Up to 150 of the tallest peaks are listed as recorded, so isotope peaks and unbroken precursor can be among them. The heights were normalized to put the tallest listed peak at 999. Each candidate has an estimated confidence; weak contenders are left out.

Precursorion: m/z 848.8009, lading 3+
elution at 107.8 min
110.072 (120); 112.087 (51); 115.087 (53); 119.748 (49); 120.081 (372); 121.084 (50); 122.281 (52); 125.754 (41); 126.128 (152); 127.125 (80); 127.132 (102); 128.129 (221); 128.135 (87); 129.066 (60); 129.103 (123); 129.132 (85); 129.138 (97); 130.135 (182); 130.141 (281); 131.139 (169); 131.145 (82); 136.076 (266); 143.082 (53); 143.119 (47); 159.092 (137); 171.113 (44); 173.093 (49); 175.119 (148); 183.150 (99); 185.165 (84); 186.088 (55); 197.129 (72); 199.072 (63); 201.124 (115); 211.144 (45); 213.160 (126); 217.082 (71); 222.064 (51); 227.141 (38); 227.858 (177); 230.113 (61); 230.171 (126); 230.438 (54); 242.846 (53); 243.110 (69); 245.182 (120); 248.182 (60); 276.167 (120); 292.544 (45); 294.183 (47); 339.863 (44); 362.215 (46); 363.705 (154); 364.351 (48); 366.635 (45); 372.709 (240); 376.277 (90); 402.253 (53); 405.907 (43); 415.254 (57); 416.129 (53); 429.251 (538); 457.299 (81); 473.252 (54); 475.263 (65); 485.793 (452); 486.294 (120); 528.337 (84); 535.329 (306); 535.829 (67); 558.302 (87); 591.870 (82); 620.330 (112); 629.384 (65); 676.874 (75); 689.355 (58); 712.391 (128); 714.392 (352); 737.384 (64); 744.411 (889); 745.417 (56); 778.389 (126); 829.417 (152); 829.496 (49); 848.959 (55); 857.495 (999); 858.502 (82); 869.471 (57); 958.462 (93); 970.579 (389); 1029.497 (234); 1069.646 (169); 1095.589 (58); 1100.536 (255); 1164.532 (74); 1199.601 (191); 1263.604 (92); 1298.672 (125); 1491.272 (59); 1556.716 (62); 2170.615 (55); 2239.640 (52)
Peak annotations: 175.119 = y1; 276.167 = y2; 475.263 = y4; 778.389 = y7; 1164.532 = y11; 1263.604 = y12; 457.299 = b3; 528.337 = b4; 629.384 = b5; 744.411 = b6; 857.495 = b7; 970.579 = b8; 1069.646 = b9; 558.302 = y5-CH4SO; 714.392 = y7-CH4SO; 829.417 = y8-CH4SO; 958.462 = y9-CH4SO; 1029.497 = y10-CH4SO; 1100.536 = y11-CH4SO; 1199.601 = y12-CH4SO; 1298.672 = y13-CH4SO; 829.496 = a7; 112.087 = R-NH3 immonium; 230.171 = tag ion; 126.128 = reporter ion; 127.125 = reporter ion; 127.132 = reporter ion; 128.129 = reporter ion; 128.135 = reporter ion; 129.132 = reporter ion; 129.138 = reporter ion; 130.135 = reporter ion; 130.141 = reporter ion; 131.139 = reporter ion; 131.145 = reporter ion; 745.417 = b6 isotope; 858.502 = b7 isotope
Call: [+229.1629]-GAVATDIIVLVVAAEDGVM[+15.9949]AQTR [confident]
Chemical formula: C107[13C]4H191N28[15N]O36S
Monoisotopic mass: 2543.3832 Da
Error: -0.9 ppm
Backbone bonds with an ion: 13 of 22
Stretches of unproven order: G1-V3, L10-V11, A13-D16, G17-M19, A20-Q21

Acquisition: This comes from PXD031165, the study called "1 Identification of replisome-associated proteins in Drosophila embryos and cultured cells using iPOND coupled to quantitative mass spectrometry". The sample comes from Drosophila melanogaster. Cleavage enzyme: trypsin. Fragmentation used: HCD.